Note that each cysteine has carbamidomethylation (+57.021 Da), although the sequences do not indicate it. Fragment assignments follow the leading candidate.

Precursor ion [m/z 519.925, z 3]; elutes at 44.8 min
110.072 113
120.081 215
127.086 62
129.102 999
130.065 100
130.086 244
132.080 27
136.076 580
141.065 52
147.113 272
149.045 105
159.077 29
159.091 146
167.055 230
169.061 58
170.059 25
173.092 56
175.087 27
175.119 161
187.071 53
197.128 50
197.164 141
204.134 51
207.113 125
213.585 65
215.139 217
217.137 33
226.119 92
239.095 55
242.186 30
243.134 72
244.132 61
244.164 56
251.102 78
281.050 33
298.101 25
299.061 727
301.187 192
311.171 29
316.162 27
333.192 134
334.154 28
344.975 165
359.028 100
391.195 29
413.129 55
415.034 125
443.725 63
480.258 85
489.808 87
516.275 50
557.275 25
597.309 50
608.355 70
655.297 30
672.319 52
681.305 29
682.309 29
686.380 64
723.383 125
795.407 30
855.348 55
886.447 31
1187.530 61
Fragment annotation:
imm(F) 120.081
y1-H2O 129.102
y1-NH3 130.086
imm(Y) 136.076
y1 147.113
imm(W) 159.091
b2 242.186
y2-NH3 316.162
y2 333.192
int DKF 391.195
y6++ 443.725
y3 480.258
y4 608.355
b6-NH3 655.297
b6 672.319
y5 723.383
y6 886.447
y9 1187.530
Suggested sequence: KIEGEDYDKFWK (confidence 0.99)
Modified residues: none | Chemical formula: C73H104N16O22 | Protein match: Histidine kinase/HSP90-like ATPase domain-containing protein (DPMN_005153, A0A9D4MS56) | Residues: 475-486 | Protein's organism: Dreissena polymorpha | Residues the ladder does not order: K1-I2, G4-D6

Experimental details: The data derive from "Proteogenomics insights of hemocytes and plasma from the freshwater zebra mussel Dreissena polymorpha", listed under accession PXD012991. The sample was prepared from Dreissena polymorpha. The enzyme used for digestion was trypsin. The measurements were made on Q Exactive.